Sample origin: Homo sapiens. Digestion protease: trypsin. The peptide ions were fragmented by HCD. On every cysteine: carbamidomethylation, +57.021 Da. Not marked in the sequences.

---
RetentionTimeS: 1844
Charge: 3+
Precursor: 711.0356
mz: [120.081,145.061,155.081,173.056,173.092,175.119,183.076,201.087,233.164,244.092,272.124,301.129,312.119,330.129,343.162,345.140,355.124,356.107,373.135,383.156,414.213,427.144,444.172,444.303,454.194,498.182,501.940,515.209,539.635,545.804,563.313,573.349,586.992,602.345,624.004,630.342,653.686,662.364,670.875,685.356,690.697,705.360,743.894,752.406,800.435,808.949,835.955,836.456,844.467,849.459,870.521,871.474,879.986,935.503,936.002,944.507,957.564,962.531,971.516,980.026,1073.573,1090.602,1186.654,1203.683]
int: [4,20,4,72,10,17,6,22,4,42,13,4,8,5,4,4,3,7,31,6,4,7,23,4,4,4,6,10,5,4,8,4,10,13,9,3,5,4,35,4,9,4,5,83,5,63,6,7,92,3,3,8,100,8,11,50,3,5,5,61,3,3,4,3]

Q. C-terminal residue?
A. That is arginine (R).

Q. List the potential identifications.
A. [+43.0058]-EAEAAIYHLQLFEELRR
Conf.: confident

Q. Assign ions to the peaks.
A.
- 879.99: y14^2+
- 844.47: y13^2+
- 752.41: y11^2+
- 173.06: b1
- 808.95: y12^2+
- 980.03: y16^2+
- 944.51: y15^2+
- 244.09: b2
- 670.88: y10^2+
- 373.14: b3
- 444.17: b4
- 201.09: internal-AE
- 145.06: a1
- 175.12: y1
- 272.12: internal-AEA
- 602.35: y9^2+
- 936.00: y15-NH3^2+
- 586.99: y14^3+
- 515.21: b5
- 173.09: internal-AE-CO
- 871.47: y14-NH3^2+
- 935.50: y15-H2O^2+
- 836.46: y13-NH3^2+ isotope
- 183.08: internal-AE-H2O
- 835.96: y13-NH3^2+
- 971.52: y16-NH3^2+
- 800.44: y12-NH3^2+
- 743.89: y11-NH3^2+
- 653.69: y16^3+
- 120.08: imm(F)
- 573.35: y4
- 343.16: internal-AEAA
- 444.30: y3
- 662.36: y10-NH3^2+
- 301.13: internal-YH
- 345.14: a3
- 705.36: precursor-NH3^3+
- 545.80: y8^2+
- 414.21: internal-IYH
- 1186.65: y9-NH3
- 685.36: y5-NH3
- 1090.60: y8
- 1073.57: y8-NH3
- 849.46: y6
- 355.12: b3-H2O
- 1203.68: y9